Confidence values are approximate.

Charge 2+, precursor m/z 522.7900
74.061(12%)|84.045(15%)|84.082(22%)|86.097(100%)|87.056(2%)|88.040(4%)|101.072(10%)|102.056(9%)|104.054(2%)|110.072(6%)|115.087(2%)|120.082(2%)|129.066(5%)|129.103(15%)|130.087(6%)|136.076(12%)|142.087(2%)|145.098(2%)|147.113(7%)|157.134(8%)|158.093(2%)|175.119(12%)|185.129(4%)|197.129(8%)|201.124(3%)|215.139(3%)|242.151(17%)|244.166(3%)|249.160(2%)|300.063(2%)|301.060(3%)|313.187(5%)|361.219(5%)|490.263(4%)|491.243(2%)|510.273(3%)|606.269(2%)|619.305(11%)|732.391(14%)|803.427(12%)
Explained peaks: 175.119 is y1 | 361.219 is y2 | 490.263 is y3 | 619.305 is y4 | 732.391 is y5 | 803.427 is y6 | 129.066 is b2 | 242.151 is b3 | 313.187 is b4 | 158.093 is y1-NH3 | 101.072 is a2 | 157.134 is int. AL-CO | 185.129 is int. AL | 84.045 is immonium E-H2O | 86.097 is immonium L/I | 102.056 is immonium E
Best hit: GALALEEK(cm)R
How sure: 0.75
Other possibilities: none found
Observed mass: 1043.565 Da

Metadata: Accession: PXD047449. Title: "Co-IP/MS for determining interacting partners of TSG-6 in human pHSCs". The sample was taken from Homo sapiens. Experimental condition: material: primary hepatic stellate cells; treatment: vehicle (PBS); time: 1 h; extract: anti-His tag co-immunoprecipitation. Peptides were generated by digestion with trypsin. Recorded with HCD fragmentation (instrument: Orbitrap Fusion).